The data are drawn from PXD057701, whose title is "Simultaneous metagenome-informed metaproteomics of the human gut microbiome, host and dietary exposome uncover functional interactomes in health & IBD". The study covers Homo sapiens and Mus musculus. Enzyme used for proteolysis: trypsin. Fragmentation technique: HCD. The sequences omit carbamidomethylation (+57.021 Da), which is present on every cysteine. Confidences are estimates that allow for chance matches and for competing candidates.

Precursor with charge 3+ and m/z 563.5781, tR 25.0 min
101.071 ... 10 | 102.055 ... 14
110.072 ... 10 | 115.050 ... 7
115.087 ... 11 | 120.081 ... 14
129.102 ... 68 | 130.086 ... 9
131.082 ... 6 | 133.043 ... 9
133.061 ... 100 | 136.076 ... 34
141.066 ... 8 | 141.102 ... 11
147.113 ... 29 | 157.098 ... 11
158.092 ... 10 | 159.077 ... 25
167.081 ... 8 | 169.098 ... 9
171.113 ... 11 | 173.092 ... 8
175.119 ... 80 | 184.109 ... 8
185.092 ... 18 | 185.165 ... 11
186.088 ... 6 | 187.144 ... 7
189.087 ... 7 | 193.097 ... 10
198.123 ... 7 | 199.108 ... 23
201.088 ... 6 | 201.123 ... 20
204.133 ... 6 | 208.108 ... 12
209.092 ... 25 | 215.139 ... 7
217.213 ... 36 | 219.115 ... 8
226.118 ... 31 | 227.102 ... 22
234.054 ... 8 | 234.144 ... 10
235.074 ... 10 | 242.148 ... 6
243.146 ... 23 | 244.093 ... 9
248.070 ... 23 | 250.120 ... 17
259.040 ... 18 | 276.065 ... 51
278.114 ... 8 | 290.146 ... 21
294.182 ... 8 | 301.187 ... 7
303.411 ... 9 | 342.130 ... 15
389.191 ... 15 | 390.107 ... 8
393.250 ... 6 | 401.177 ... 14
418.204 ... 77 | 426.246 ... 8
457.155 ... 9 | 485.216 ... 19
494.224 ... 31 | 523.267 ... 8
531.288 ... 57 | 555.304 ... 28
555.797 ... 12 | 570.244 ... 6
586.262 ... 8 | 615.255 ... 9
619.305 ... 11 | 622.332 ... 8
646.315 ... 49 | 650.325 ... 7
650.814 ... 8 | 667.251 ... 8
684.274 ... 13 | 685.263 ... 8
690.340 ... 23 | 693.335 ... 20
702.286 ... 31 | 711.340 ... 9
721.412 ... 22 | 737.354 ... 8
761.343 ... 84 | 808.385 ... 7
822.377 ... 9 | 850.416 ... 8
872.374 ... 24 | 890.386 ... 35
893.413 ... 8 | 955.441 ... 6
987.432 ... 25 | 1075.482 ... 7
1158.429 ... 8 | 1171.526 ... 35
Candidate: DCNKPSPEDN(+0.98)IQDR - 99%
Mods: deamidation on N10; Mass error: +1.0 ppm; Bond coverage: 12 of 13; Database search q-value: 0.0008; Protein: Ceruloplasmin (Cp, Q61147); Taxon: Mus musculus
Interpreted peaks: 101.071 immonium Q; 102.055 immonium E; 133.043 immonium C(cam); 157.098 int. PS-CO; 158.092 y(1)-NH3; 167.081 int. PS-H2O; 175.119 y(1); 185.092 int. PS; 199.108 int. PE-CO; 209.092 int. PE-H2O; 227.102 int. PE; 242.148 int. IQ; 243.146 int. NK; 244.093 int. QD; 248.070 a(2); 276.065 b(2); 290.146 y(2); 342.130 int. PED; 390.107 b(3); 401.177 y(3)-NH3; 418.204 y(3); 457.155 int. PEDN(+0.98); 485.216 y(8)-H2O++; 494.224 y(8)++; 531.288 y(4); 570.244 int. PEDN(+0.98)I; 586.262 y(10)++; 615.255 b(5); 646.315 y(5); 684.274 b(6)-H2O; 685.263 b(6)-NH3; 702.286 b(6); 761.343 y(6); 872.374 y(7)-H2O; 890.386 y(7); 987.432 y(8); 1158.429 b(10); 1171.526 y(10)